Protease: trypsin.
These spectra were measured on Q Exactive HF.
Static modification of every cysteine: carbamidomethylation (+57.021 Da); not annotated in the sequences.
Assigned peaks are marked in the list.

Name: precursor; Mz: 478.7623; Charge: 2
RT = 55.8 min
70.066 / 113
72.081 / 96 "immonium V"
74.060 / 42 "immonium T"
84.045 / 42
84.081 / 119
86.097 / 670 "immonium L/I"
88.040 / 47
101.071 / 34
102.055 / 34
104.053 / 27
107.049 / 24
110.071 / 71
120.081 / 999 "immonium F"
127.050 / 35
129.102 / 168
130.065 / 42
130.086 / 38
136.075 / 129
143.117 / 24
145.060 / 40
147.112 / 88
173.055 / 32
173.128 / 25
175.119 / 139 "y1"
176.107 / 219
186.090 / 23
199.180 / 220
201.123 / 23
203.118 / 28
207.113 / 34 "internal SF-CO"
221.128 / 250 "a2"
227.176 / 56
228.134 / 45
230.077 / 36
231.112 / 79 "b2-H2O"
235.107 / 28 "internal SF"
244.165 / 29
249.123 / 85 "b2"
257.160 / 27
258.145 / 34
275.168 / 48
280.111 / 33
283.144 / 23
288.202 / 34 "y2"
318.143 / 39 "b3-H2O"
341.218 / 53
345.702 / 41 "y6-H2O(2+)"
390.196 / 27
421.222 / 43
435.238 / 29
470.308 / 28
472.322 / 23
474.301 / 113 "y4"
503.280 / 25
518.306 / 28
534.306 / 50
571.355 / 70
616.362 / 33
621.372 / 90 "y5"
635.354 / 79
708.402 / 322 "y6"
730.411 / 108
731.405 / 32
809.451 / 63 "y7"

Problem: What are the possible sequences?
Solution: FTSFSVIR, 99%
Probably mixed in: IINLLDQK [z=2] - y1 147.112, b2 227.176, b3 341.218, y3 390.196, y4 503.280, y5 616.362, y6 730.411